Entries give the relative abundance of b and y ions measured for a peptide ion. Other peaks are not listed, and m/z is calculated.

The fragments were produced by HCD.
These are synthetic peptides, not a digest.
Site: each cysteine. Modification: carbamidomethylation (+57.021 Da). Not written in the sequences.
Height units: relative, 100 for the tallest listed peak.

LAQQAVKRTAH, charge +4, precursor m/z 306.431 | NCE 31
(156.077, 100%) (y1),(391.735, 39%) (y7++),(612.358, 31%) (y5),(356.217, 28%) (y6++),(306.682, 22%) (y5++),(711.426, 19%) (y6)
(484.263, 17%) (y4),(455.764, 11%) (y8++),(782.463, 10%) (y7),(328.162, 8%) (y3),(227.114, 7%) (y2),(185.128, 6%) (b2)
(512.283, 5%) (b5),(242.635, 3%) (y4++),(313.187, 3%) (b3),(519.794, 2%) (y9++),(261.493, 1%) (y7+++),(441.246, 1%) (b4)

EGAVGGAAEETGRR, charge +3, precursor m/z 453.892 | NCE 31
(502.249, 100%) (y10++),(473.739, 15%) (y9++),(551.784, 14%) (y11++),(587.302, 4%) (y12++),(615.813, 4%) (y13++),(175.119, 3%) (y1)
(187.071, 3%) (b2),(258.108, 3%) (b3),(409.709, 3%) (y7++),(445.228, 3%) (y8++),(309.670, 1%) (y5++),(489.289, 1%) (y4)

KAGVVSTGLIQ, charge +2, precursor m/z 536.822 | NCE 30
(147.076, 100%) (y1),(813.483, 64%) (b9),(926.567, 46%) (b10),(260.160, 35%) (y2),(700.399, 13%) (b8),(455.298, 8%) (b5)
(356.229, 4%) (b4),(542.330, 3%) (b6),(643.377, 3%) (b7),(873.504, 3%) (y9),(407.245, 2%) (b9++),(618.346, 2%) (y6)

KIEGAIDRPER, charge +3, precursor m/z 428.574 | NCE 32
(521.767, 100%) (y9++),(578.309, 87%) (y10++),(457.246, 40%) (y8++),(279.161, 39%) (y4++),(175.119, 19%) (y1),(401.214, 14%) (y3)
(557.315, 7%) (y4),(242.186, 4%) (b2),(428.735, 4%) (y7++),(336.675, 2%) (y5++),(913.485, 2%) (y8),(393.217, 1%) (y6++)
(672.342, 1%) (y5),(727.398, 1%) (b7)

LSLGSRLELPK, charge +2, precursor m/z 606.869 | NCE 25
(969.573, 100%) (b9),(244.166, 91%) (y2),(856.489, 28%) (b8),(357.250, 21%) (y3),(506.811, 17%) (y9++),(550.327, 17%) (y10++)
(899.531, 10%) (y8),(201.123, 6%) (b2),(533.816, 6%) (b10++),(1012.615, 6%) (y9),(147.113, 4%) (y1),(485.290, 3%) (b9++)
(1099.647, 3%) (y10),(428.748, 2%) (b8++),(450.269, 2%) (y8++),(486.292, 2%) (y4),(614.362, 2%) (b6),(842.509, 2%) (y7)
(727.446, 1%) (b7)

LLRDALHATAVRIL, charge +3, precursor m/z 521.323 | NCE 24
(410.245, 100%) (b7++),(445.764, 82%) (b8++),(672.440, 53%) (y6),(743.477, 46%) (y7),(682.425, 30%) (b6),(440.772, 26%) (y8++)
(496.288, 25%) (b9++),(571.393, 21%) (y5),(532.832, 14%) (y10++),(531.806, 12%) (b10++),(498.303, 11%) (b4),(500.355, 11%) (y4)
(132.102, 4%) (y1),(401.287, 4%) (y3),(819.484, 4%) (b7),(569.341, 2%) (b5)

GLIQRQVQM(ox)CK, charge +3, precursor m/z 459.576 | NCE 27
(603.808, 100%) (y9++),(547.266, 64%) (y8++),(483.236, 15%) (y7++),(171.113, 10%) (b2),(307.143, 5%) (y2),(582.237, 5%) (y4)
(147.113, 3%) (y1),(454.179, 3%) (y3),(284.197, 1%) (b3),(398.245, 1%) (b7++),(696.415, 1%) (b6)

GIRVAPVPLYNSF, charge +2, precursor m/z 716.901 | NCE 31
(693.441, 100%) (b7),(903.577, 48%) (b9),(395.750, 26%) (b8++),(740.361, 24%) (y6),(1066.641, 23%) (b10),(253.118, 18%) (y2)
(497.319, 12%) (b5),(1180.684, 10%) (b11),(166.086, 7%) (y1),(452.292, 7%) (b9++),(367.161, 6%) (y3),(634.362, 6%) (b12++)
(530.225, 4%) (y4),(533.824, 4%) (b10++),(327.214, 3%) (b3),(347.224, 3%) (b7++),(426.282, 3%) (b4),(594.372, 3%) (b6)
(297.690, 2%) (b6++),(590.846, 2%) (b11++),(936.483, 2%) (y8),(790.493, 1%) (b8)

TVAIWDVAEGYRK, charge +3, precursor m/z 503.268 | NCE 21
(654.341, 100%) (y11++),(201.123, 16%) (b2),(562.280, 11%) (y9++),(618.822, 10%) (y10++),(272.160, 3%) (b3),(703.875, 3%) (y12++)
(723.378, 2%) (y6),(523.299, 1%) (y4),(652.341, 1%) (y5)

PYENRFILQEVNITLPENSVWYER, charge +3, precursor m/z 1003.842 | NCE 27
(1179.543, 100%) (y9),(752.373, 29%) (y5),(1393.675, 29%) (y11),(645.828, 28%) (b10++),(590.275, 20%) (y9++),(1292.627, 16%) (y10)
(859.449, 11%) (b14++),(1033.547, 11%) (b8),(808.925, 10%) (b13++),(920.462, 10%) (b7),(646.817, 9%) (y10++),(695.362, 9%) (b11++)
(653.304, 7%) (y4),(1161.605, 7%) (b9),(1290.648, 7%) (b10),(1389.716, 7%) (b11),(581.306, 6%) (b9++),(1620.802, 6%) (y13)
(1506.759, 5%) (y12),(175.119, 4%) (y1),(467.225, 4%) (y3),(860.439, 4%) (y14++),(953.448, 4%) (y7),(390.166, 3%) (b3)
(915.991, 3%) (b15++),(1082.490, 3%) (y8),(1503.759, 3%) (b12),(1830.975, 3%) (b15),(261.123, 2%) (b2),(517.277, 2%) (b8++)
(660.310, 2%) (b5),(753.883, 2%) (y12++),(839.405, 2%) (y6),(1616.843, 2%) (b13)

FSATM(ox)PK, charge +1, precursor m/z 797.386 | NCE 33
(244.166, 100%) (y2),(391.201, 24%) (y3),(407.193, 16%) (b4),(492.249, 14%) (y4),(554.228, 13%) (b5),(147.113, 11%) (y1)
(235.108, 11%) (b2),(563.286, 9%) (y5),(306.145, 6%) (b3),(650.318, 3%) (y6)

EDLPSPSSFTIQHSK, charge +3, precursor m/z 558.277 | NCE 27
(658.336, 100%) (y12++),(566.293, 77%) (y10++),(245.077, 28%) (b2),(609.809, 28%) (y11++),(714.878, 11%) (y13++),(1131.579, 10%) (y10)
(713.394, 8%) (y6),(358.161, 5%) (b3),(499.262, 5%) (y4),(612.346, 5%) (y5),(234.145, 4%) (y2),(371.204, 4%) (y3)
(947.495, 4%) (y8),(1034.526, 4%) (y9),(860.462, 3%) (y7),(147.113, 2%) (y1),(430.735, 2%) (y7++),(517.767, 2%) (y9++)
(1218.611, 1%) (y11)

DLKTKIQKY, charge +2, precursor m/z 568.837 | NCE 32
(780.461, 100%) (y6),(454.782, 84%) (y7++),(478.300, 67%) (b8++),(511.324, 63%) (y8++),(310.176, 62%) (y2),(908.556, 52%) (y7)
(551.319, 31%) (y4),(827.499, 30%) (b7),(679.414, 28%) (y5),(458.261, 21%) (b4),(699.440, 20%) (b6),(438.235, 18%) (y3)
(182.081, 15%) (y1),(229.118, 14%) (b2),(586.356, 11%) (b5),(357.213, 8%) (b3),(955.594, 2%) (b8),(350.224, 1%) (b6++)
(414.253, 1%) (b7++)